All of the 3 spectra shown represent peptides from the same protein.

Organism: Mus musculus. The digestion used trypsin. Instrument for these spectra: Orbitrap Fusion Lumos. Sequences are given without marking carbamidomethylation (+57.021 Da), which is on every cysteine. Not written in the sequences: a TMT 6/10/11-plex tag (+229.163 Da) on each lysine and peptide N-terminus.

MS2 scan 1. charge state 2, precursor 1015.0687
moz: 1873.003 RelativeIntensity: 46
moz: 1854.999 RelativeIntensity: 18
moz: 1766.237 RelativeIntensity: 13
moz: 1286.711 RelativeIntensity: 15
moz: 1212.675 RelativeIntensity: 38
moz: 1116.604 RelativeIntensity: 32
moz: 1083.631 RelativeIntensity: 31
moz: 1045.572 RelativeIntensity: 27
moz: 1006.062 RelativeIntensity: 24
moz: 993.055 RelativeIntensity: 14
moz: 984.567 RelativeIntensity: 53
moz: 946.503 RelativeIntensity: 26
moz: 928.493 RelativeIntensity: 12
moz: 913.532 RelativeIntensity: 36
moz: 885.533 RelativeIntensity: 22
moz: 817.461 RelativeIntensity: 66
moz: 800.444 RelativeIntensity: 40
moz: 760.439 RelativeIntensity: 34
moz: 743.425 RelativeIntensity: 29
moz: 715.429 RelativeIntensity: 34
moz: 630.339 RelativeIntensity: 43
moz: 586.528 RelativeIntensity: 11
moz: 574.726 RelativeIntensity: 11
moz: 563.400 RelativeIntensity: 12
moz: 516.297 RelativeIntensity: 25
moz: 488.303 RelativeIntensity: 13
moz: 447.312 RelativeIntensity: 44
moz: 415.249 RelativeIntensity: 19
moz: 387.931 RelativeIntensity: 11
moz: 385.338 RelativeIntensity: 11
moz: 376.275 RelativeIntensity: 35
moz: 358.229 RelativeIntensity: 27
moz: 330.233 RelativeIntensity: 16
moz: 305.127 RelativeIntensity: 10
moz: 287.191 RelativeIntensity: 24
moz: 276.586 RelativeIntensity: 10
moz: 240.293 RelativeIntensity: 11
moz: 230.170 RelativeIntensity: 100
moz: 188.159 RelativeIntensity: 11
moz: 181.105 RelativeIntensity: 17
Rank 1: GAGTGGLGLAVEGPSEAK - 99%
Peak annotations: intact tag (230.170), b1 (287.191), a2 (330.233), b2 (358.229), y1 (376.275), b3 (415.249), y2 (447.312), a4 (488.303), b4 (516.297), b6 (630.339), a7 (715.429), b7 (743.425), y5 (760.439), b8 (800.444), y6 (817.461), a9 (885.533), b9 (913.532), y7-H2O (928.493), y7 (946.503), b10 (984.567), precursor-H2O 2+ (1006.062), y8 (1045.572), b11 (1083.631), y9 (1116.604), b12 (1212.675), y11 (1286.711)

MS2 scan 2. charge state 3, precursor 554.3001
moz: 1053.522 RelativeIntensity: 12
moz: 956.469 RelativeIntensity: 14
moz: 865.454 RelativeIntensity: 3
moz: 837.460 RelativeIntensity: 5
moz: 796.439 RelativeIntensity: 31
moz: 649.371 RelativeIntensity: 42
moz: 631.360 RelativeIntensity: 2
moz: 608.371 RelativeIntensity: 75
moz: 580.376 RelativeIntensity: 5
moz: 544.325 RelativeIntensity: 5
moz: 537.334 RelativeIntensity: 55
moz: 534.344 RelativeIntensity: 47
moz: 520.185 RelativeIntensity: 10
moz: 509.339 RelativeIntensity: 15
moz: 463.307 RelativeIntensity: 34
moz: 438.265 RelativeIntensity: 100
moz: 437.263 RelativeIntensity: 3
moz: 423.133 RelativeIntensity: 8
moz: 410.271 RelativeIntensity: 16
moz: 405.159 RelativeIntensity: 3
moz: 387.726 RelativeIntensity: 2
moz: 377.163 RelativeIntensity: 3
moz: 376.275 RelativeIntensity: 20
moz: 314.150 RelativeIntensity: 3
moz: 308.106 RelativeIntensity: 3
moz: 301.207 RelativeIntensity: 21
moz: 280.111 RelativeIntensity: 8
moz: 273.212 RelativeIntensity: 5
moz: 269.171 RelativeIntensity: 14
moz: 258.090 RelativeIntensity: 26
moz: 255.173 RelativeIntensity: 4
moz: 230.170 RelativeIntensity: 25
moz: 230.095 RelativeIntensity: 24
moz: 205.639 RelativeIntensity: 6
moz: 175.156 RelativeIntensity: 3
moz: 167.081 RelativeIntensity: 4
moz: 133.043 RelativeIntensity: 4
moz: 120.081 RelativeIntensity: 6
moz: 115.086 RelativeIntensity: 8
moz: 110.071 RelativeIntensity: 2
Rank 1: AHVAPCFDASK - 99%
Peak annotations: immonium H (110.071), immonium F (120.081), immonium C(cam) (133.043), int PC-CO (230.095), intact tag (230.170), int PC (258.090), b3 2+ (269.171), a1 (273.212), int CF-CO (280.111), b1 (301.207), int CF (308.106), y1 (376.275), int PCF (405.159), a2 (410.271), int CFD (423.133), b2 (438.265), y2 (463.307), a3 (509.339), int PCFD (520.185), y3 (534.344), b3 (537.334), a4 (580.376), b4 (608.371), y4-H2O (631.360), y4 (649.371), y5 (796.439), a6 (837.460), b6 (865.454), y6 (956.469), y7 (1053.522)

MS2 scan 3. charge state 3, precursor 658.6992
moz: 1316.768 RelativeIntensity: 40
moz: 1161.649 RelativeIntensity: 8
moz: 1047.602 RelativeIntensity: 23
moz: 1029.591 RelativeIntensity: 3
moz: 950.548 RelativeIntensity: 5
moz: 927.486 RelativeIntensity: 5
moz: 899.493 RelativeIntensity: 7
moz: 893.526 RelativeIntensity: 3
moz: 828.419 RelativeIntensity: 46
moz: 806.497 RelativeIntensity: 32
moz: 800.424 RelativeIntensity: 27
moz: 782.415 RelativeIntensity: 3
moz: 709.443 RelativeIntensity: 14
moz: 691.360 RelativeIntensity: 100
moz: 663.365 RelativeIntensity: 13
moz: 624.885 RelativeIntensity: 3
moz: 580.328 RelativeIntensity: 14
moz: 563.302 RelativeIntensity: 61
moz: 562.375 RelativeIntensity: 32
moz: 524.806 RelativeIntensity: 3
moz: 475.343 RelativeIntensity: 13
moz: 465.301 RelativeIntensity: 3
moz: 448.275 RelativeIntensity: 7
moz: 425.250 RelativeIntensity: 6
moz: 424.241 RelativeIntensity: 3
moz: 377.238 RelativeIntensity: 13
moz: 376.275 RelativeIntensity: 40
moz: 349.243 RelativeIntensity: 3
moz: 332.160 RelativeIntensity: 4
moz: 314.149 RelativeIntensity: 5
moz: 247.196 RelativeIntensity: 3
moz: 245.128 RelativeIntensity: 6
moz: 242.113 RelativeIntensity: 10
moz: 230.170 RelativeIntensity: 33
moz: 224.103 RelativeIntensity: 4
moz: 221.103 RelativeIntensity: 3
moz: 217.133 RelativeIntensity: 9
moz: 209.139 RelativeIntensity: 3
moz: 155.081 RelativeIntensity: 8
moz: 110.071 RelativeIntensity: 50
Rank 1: FADQHVPGSPFSVK - 99%
Peak annotations: immonium H (110.071), int PG (155.081), int PF-CO (217.133), int PGS-H2O (224.103), intact tag (230.170), int PGS (242.113), int PF (245.128), int SPF-H2O (314.149), int SPF (332.160), a1 (349.243), y1 (376.275), b1 (377.238), b2 (448.275), y2 (475.343), y3 (562.375), b3 (563.302), a4 (663.365), b4 (691.360), y4 (709.443), a5 (800.424), y5 (806.497), b5 (828.419), y6 (893.526), a6 (899.493), b6 (927.486), y7 (950.548), y8-H2O (1029.591), y8 (1047.602)

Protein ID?
Filamin-A (Flna, Q8BTM8).